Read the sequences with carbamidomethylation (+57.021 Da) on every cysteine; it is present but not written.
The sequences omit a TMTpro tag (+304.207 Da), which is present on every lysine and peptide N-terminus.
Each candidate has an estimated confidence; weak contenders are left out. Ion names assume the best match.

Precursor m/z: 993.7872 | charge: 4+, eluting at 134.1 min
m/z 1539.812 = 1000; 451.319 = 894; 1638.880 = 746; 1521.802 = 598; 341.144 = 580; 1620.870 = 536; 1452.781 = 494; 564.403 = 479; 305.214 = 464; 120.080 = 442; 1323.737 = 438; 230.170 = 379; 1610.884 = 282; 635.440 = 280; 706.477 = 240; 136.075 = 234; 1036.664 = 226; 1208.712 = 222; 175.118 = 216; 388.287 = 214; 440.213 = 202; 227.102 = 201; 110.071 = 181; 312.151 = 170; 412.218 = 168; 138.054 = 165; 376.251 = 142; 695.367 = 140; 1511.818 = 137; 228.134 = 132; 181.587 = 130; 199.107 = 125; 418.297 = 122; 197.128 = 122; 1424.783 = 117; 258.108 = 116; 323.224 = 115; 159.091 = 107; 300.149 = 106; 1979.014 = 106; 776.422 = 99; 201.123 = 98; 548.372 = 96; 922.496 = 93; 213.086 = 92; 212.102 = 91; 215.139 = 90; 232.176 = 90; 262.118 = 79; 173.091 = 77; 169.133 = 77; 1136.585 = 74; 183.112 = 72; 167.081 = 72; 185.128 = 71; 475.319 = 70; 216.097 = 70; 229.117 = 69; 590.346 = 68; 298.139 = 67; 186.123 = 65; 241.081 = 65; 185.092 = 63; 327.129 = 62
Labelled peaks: {"y1 +K": 451.319, "y2 +L": 564.403, "y3 +A": 635.440, "y4 +A": 706.477, "b4": 1036.664, "b6 +GD": 1208.712, "b7 +D": 1323.737, "b8 +E": 1452.781, "b9 +S": 1539.812, "b10 +V": 1638.880, "b13 +PEN": 1979.014, "b9-18": 1521.802, "b10-18": 1620.870, "a8": 1424.783, "a9": 1511.818, "a10": 1610.884, "internal VP-28": 169.133, "internal TA": 173.091, "internal AL": 185.128, "internal VP": 197.128, "internal PE-28": 199.107, "internal DL-28": 201.123, "internal LT": 215.139, "internal PE": 227.102, "internal LN": 228.134, "internal DL": 229.117, "internal ADA": 258.108, "internal NF": 262.118, "internal PEN": 341.144, "internal VPEN": 440.213, "imm(F)": 120.080, "cleaved tag": 305.214}
Rank 1: KEAVGDDESVPENVLNFDDLTADALAALK (confidence 0.90)
Elemental formula: C156[13C]21H286N36[15N]6O59
Theoretical neutral mass: 3971.1197 Da
Error: +0.0 ppm
Bonds covered: 11 of 28
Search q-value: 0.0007
Protein match: Serine--tRNA ligase, cytoplasmic (Sars1, P26638)
Location: 71-99
Precursor neutral mass: 3971.120 Da

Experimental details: The sample originates from Mus musculus. Conditions of this sample: material: chondrocytes; extract: total protein (unenriched); fraction: 01. Digestion of the proteins employed trypsin. What were the spectra measured on? Orbitrap Fusion Lumos.